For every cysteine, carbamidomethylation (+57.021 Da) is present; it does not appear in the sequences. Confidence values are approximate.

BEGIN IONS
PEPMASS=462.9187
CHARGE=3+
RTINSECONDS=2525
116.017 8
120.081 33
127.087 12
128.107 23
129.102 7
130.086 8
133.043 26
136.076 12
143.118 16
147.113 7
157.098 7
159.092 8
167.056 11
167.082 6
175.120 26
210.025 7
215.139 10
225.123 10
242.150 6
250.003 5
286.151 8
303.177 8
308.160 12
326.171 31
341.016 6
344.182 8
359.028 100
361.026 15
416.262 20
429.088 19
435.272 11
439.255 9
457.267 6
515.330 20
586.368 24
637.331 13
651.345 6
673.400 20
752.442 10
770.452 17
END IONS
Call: [Acetyl]-LSTLCPSAVLQR
Confidence: firm, 99%
Chemical formula: C59H103N17O19S; Error: +0.4 ppm; From protein: Cullin-associated NEDD8-dissociated protein 1 (CAND1, Q86VP6); Protein's organism: Homo sapiens; Neutral mass: 1385.734 Da; Residues the ladder does not order: L1-T3
Marked peaks: b3-H2O (326.171) | Imm-C(cam) (133.043) | y1 (175.120) | y5 (586.368) | a1 (128.107) | y3 (416.262) | y4 (515.330) | y6 (673.400) | y7 (770.452) | a2 (215.139) | b2-H2O (225.123) | y7-H2O (752.442) | b4-H2O (439.255) | b3 (344.182) | y2-NH3 (286.151) | y2 (303.177) | b4 (457.267) | internal LQ (242.150)

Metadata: Source species: Homo sapiens. Sample conditions: material: ejaculated spermatozoa. The proteins underwent trypsin digestion. Note that fragmentation was by HCD.